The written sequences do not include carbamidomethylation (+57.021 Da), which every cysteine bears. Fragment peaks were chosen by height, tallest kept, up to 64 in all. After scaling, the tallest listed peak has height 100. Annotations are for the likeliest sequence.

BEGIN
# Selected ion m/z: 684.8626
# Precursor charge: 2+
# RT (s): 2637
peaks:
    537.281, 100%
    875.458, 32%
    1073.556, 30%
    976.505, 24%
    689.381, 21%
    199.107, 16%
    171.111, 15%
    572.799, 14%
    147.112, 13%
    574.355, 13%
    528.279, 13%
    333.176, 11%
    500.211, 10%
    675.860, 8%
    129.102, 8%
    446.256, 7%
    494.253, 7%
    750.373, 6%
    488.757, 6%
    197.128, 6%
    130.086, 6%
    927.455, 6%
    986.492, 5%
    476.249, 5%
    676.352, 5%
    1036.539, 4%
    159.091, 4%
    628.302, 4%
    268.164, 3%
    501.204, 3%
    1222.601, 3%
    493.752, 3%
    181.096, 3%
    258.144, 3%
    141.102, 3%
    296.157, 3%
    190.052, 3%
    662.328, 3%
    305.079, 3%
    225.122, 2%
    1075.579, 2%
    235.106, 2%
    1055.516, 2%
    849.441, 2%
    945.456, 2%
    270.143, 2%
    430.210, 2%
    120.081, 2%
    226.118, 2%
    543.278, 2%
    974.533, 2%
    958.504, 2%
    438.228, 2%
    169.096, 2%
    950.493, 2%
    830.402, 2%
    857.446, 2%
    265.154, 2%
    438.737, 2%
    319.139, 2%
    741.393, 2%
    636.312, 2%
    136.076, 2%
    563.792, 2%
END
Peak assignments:
ion	m/z
y1 +K	147.112
y3 +GE	333.176
y4 +L	446.256
y5 +K	574.355
y6 +D	689.381
y7 +W	875.458
y7++	438.228
y8 +T	976.505
y8++	488.757
y9 +P	1073.556
y9++	537.281
y10++ +A	572.799
b2 +[Gln->pyro-Glu]-QL	225.122
b3 +A	296.157
b5 +PT	494.253
b9	1036.539
b11 +GE	1222.601
y1-H2O	129.102
y1-NH3	130.086
y2-H2O	258.144
y7-H2O	857.446
y8-H2O	958.504
y9-H2O++	528.279
y10-H2O++	563.792
b5-H2O	476.249
b6-H2O	662.328
a2	197.128
a3	268.164
parent-H2O++	675.860
parent-NH3++	676.352
internal AP-CO	141.102
internal AP	169.096
internal LG	171.111
internal PT-H2O	181.096
internal PT	199.107
internal APT	270.143
internal PTWD	500.211
internal PTWDK	628.302
internal PTWDKL	741.393
imm(W)	159.091
First choice: [Gln->pyro-Glu]-QLAPTWDKLGEK
Match probability: 0.99
Alternatives: none
PTMs: cyclisation to pyroglutamate on the N-terminus
Error: +1.6 ppm
Bond coverage: 9 of 11
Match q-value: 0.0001
Taxon: Caenorhabditis elegans
Order not shown by the fragments: Q1-L2, G10-E11

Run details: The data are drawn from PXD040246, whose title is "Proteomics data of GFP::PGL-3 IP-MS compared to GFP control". Source organism: Caenorhabditis elegans. The sample: material: embryos; treatment: heat stress (26 °C); extract: GFP-Trap immunoprecipitation. The peptides come from proteins digested with trypsin. The peptide ions were fragmented by HCD; the mass spectrometer was Orbitrap Exploris 480.